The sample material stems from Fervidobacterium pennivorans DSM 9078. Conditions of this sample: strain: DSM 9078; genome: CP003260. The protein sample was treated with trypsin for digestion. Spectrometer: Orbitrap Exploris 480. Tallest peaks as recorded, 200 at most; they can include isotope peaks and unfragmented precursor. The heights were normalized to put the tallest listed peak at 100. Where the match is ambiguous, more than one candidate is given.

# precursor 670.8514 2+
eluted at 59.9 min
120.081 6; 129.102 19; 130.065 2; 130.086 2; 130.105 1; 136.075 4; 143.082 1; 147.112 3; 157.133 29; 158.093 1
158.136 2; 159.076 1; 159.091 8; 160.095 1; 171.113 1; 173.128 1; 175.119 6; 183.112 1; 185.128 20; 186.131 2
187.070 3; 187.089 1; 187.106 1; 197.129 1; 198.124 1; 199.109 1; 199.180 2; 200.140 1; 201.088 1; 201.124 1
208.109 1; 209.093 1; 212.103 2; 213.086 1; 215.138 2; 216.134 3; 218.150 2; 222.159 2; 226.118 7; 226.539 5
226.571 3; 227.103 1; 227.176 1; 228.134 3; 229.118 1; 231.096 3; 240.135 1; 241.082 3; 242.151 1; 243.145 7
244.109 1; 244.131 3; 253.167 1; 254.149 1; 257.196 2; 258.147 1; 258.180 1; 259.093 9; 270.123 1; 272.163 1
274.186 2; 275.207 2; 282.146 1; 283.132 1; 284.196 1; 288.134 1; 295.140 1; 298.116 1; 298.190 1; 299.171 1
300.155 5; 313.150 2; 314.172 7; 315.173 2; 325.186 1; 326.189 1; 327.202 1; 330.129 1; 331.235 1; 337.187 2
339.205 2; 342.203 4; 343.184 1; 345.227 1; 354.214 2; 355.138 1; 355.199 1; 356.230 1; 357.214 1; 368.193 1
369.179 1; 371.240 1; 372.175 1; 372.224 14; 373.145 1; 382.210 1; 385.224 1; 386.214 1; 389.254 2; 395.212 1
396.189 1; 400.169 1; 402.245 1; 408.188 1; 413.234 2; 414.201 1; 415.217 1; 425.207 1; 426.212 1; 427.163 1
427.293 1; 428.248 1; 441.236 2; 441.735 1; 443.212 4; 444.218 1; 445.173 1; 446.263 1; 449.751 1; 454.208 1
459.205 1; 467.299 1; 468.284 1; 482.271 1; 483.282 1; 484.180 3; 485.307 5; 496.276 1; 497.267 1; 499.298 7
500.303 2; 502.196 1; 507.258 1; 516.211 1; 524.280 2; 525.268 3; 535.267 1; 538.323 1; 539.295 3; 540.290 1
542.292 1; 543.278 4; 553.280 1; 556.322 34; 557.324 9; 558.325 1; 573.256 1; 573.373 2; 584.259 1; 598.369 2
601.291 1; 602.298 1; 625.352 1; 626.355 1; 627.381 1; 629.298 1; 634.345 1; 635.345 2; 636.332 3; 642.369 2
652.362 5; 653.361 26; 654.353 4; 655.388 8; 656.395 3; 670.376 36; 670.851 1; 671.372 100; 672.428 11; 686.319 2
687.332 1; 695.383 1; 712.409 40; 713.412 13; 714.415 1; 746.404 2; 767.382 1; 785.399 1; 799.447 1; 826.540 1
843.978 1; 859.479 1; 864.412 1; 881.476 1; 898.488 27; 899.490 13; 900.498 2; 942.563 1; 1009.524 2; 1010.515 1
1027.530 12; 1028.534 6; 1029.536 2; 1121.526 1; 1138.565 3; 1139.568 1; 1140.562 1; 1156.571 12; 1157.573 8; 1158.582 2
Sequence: AIQ(deam)EWGVGPGAVR, high, 99%
Modifications: deamidation on Q3
Molecular formula: C60H93N17O18
Error: -0.2 ppm
Bond coverage: 11 of 12
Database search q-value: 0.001
Neutral mass: 1339.688 Da
Order not fixed by the main ion series: A1-I2
Peaks accounted for: 712.409 is y8; 556.322 is y6; 157.133 is a2; 898.488 is y9; 185.128 is b2; 899.490 is y9+i; 713.412 is y8+i; 1156.571 is y11; 1027.530 is y10; 259.093 is int Q(deam)E; 557.324 is y6+i; 655.388 is y7; 159.091 is imm. W; 1157.573 is y11+i; 314.172 is b3; 499.298 is y5; 226.118 is int PGA; 1028.534 is y10+i; 175.119 is y1; 443.212 is b4; 539.295 is y6-NH3; 228.134 is int GAV; 241.082 is int Q(deam)E-H2O; 656.395 is y7+i; 1138.565 is y11-H2O; 231.096 is int Q(deam)E-CO; 1009.524 is y10-H2O; 441.236 is y9-NH3²⁺; 274.186 is y2; 158.136 is a2+i; 186.131 is b2+i; 212.103 is int GPG; 500.303 is y5+i; 1158.582 is y11+2i; 900.498 is y9+2i; 686.319 is b6; 1029.536 is y10+2i; 315.173 is b3+i; 695.383 is y8-NH3; 502.196 is int Q(deam)EWG; 714.415 is y8+2i; 445.173 is int Q(deam)EW; 482.271 is y5-NH3; 1139.568 is y11-H2O+i; 415.217 is a4; 629.298 is b5; 427.163 is int Q(deam)EW-H2O; 444.218 is b4+i; 160.095 is imm. W+i; 670.851 is p²⁺; 372.175 is int IQ(deam)E; 449.751 is y9²⁺; 254.149 is int VGP; 441.735 is y9-NH3²⁺+i; 345.227 is y3; 385.224 is y4-NH3; 558.325 is y6+2i; 325.186 is int PGAV; 425.207 is b4-H2O; 171.113 is int AV; 1140.562 is y11-H2O+2i; 402.245 is y4; 244.109 is int WG; 158.093 is y1-NH3